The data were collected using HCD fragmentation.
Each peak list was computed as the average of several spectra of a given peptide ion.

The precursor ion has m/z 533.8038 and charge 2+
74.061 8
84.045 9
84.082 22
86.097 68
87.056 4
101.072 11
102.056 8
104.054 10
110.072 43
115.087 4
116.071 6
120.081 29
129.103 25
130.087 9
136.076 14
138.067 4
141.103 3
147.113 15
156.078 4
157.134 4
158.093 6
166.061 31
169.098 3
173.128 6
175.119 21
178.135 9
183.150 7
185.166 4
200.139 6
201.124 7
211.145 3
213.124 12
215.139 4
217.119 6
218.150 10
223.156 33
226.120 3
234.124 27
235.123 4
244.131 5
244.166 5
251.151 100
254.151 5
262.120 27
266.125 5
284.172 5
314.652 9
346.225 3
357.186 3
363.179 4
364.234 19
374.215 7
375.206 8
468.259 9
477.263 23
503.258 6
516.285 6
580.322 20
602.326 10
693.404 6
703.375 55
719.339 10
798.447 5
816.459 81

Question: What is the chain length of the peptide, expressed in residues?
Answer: The peptide has 9 residues.

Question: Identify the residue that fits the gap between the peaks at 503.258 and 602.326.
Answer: Between the peaks lies a gap of 99.068, matching valine (V), for which the residue mass is 99.068.

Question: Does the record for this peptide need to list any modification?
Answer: None to report.

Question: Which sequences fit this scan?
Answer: LHLTVEQAR (very strong, 99%)

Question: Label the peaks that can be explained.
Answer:
74.061: imm(T)
84.045: imm(E-18)
86.097: imm(L/I)
101.072: imm(Q)
102.056: imm(E)
110.072: imm(H)
158.093: y1-17
173.128: internal-TV-28
175.119: y1
201.124: internal-TV
215.139: internal-LT
223.156: a2
251.151: b2
346.225: b3-18
357.186: y3-17
364.234: b3
374.215: y3
468.259: y8-18^2
477.263: y8^2
503.258: y4
602.326: y5
703.375: y6
798.447: y7-18
816.459: y7

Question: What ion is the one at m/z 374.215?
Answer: It is y3 at m/z 374.215: the last 3 residues (QAR), charge 1+.

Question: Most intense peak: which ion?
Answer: m/z 251.151 is identified as b2, representing the first 2 residues (LH), charge 1+.

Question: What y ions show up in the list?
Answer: y1, y3, y4, y5, y6, y7 and y8.

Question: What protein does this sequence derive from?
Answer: Nucleoside diphosphate kinase (ndk, P0A763), residues 40 to 48.